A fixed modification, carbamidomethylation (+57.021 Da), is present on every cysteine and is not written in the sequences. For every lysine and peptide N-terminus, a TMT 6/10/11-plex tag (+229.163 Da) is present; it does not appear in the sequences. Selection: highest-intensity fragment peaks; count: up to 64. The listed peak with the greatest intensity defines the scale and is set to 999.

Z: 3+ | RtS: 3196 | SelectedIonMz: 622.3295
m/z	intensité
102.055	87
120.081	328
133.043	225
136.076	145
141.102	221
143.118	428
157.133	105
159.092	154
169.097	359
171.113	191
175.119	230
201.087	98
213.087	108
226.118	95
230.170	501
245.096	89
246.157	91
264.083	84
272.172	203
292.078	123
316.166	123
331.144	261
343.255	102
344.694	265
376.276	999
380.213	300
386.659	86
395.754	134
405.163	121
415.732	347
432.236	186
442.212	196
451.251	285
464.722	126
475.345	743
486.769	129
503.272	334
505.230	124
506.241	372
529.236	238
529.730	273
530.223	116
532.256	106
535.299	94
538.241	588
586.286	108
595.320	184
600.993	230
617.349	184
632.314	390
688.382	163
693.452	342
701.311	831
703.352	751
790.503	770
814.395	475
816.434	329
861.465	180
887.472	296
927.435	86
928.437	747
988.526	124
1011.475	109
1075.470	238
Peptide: LY[Phospho]DLNM[Oxidation]PAFVK 0.99
Chemical formula: C78[13C]8H136N15[15N]2O24PS; Monoisotopic mass: 1863.9612 Da; Matched intensity: 41%; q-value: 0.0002; From protein: SH2/SH3 adapter protein Nck1 (Nck1, Q99M51); Protein positions: 104-114; Protein's organism: Mus musculus; Precursor neutral mass: 1863.967 Da; Order taken from the database: A8-F9
Fragment assignments: 120.08 imm(F), 136.08 imm(Y), 230.17 intact tag, 316.17 int(PAF), 343.26 b1, 376.28 y1, 395.75 y5 2+, 475.35 y2, 586.29 b2, 600.99 precursor-CH4SO 3+, 693.45 y4, 701.31 b3, 790.50 y5, 814.40 b4, 928.44 b5, 1011.48 b6-CH4SO, 1075.47 b6

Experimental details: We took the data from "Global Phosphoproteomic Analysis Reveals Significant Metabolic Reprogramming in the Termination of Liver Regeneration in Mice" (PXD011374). The sample originates from Mus musculus. Recorded for this sample: material: liver; extract: phosphopeptides (IMAC enrichment). Proteins were cut into peptides with trypsin. Spectra were acquired by HCD fragmentation; the instrument was Q Exactive Plus.